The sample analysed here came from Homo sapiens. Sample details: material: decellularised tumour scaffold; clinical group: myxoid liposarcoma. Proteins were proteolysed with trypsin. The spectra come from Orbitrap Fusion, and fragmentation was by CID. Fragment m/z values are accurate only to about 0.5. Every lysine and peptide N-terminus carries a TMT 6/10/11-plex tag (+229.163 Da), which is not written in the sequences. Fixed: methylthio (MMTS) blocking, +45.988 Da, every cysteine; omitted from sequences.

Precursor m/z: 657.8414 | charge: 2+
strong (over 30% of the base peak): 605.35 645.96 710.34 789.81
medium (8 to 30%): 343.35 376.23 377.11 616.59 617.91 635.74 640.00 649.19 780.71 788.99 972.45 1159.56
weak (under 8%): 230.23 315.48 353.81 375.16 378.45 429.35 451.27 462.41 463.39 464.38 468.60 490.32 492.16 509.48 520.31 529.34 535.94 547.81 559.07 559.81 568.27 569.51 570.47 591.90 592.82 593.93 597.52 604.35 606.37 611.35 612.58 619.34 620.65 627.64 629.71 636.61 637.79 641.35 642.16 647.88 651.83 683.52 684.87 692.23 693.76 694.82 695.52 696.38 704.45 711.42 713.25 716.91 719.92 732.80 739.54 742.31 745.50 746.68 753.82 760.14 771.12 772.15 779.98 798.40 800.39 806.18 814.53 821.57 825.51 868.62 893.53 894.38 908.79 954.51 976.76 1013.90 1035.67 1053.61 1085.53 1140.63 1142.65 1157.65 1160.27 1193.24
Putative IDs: {"LFDVCTVSR": "99%"}
Mods: only the fixed ones
Calculated monoisotopic mass: 1313.6675 Da
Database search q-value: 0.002
Order not shown by the fragments: C5-V7
Ion assignments: 611.35 is y5, 710.34 is y6, 972.45 is y8, 343.35 is b1, 490.32 is b2, 605.35 is b3, 704.45 is b4, 1053.61 is b7, 1140.63 is b8, 649.19 is precursor-H2O++, 606.37 is b3 M+1, 711.42 is y6 M+1